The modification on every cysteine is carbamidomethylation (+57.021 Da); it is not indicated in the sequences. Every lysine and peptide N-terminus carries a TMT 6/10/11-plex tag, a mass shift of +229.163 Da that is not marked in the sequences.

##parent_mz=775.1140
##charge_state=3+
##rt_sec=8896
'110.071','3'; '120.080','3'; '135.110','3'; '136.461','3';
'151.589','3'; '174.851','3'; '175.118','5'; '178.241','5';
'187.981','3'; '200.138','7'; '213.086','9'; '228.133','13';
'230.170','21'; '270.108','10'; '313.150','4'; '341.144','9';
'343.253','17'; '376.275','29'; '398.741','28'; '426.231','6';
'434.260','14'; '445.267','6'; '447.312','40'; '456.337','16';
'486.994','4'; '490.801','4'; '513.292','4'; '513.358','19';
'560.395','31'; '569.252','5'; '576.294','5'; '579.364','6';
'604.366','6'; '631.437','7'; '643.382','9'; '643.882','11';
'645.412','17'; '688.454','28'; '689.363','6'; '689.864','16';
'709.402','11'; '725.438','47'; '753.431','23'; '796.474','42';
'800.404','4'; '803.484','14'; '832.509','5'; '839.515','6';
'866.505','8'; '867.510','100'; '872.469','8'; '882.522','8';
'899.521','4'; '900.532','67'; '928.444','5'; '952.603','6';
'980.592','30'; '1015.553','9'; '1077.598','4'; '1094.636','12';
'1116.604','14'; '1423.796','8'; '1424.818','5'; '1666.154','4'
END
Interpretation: LLGPDAAINLTDPDGALAK (confidence 99%)
Modified residues: only the fixed ones; Calculated mass: 2322.3201 Da; Precursor error: +0.0 ppm; Bond coverage: 17 of 18; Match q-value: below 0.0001; Source protein: Dynactin subunit 2 (DCTN2, A0ABI7YXV2); Residues: 159-177; Organism: Felis catus; Measured neutral mass: 2322.320 Da
Ion assignments: 200.14 int IN-CO, 213.09 int PD, 228.13 int IN, 230.17 whole tag, 270.11 int GPD, 341.14 int GPDA, 343.25 b1, 376.28 y1, 447.31 y2, 456.34 b2, 513.36 b3, 560.40 y3, 631.44 y4, 688.45 y5, 725.44 b5, 796.47 b6, 803.48 y6, 839.52 a7, 867.51 b7, 882.52 y7-H2O, 900.53 y7, 952.60 a8, 980.59 b8, 1015.55 y8, 1094.64 b9, 1116.60 y9, 1423.80 b12

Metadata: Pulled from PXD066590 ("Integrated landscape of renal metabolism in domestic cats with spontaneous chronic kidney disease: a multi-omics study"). The origin of the sample is Felis catus. Experimental condition: material: kidney cortex. Enzymatic digestion was performed using trypsin. Instrument = Orbitrap Fusion Lumos.